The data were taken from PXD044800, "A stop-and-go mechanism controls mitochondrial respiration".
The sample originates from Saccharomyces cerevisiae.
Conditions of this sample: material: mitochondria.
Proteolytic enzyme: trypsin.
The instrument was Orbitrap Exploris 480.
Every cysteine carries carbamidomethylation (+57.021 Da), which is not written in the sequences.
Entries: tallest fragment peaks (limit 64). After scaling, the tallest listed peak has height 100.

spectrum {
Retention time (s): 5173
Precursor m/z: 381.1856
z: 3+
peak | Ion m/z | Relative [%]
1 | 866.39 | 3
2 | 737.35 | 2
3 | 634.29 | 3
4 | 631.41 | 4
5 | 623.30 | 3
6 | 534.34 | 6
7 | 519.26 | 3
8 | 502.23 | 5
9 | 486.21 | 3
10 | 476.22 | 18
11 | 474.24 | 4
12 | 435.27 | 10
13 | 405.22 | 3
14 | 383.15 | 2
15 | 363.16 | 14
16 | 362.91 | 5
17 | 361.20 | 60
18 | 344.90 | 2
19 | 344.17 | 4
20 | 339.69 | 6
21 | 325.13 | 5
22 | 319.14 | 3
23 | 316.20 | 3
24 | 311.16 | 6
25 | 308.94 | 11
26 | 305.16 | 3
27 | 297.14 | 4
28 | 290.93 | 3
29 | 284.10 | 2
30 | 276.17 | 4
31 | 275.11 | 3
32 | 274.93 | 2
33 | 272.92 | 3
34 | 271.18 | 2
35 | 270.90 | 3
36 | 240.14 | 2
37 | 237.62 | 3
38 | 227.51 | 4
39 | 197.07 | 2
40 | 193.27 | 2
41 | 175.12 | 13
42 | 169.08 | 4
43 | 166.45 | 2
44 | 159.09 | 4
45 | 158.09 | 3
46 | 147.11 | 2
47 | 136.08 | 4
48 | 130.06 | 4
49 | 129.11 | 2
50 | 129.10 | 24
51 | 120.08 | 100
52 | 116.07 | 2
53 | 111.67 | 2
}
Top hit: FKENFDWR (99%)
Monoisotopic mass: 1140.5352 Da; Error: -0.2 ppm; Explained intensity: 57%; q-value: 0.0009; Protein's organism: Saccharomyces cerevisiae
Peak assignments:
imm. F 120.08
imm. R 129.11
y1-17 158.09
imm. W 159.09
y1 175.12
b2 276.17
y2-17 344.17
y2 361.20
b3 405.22
y3 476.22
b4-17 502.23
b4 519.26
y4 623.30
y5 737.35
y6 866.39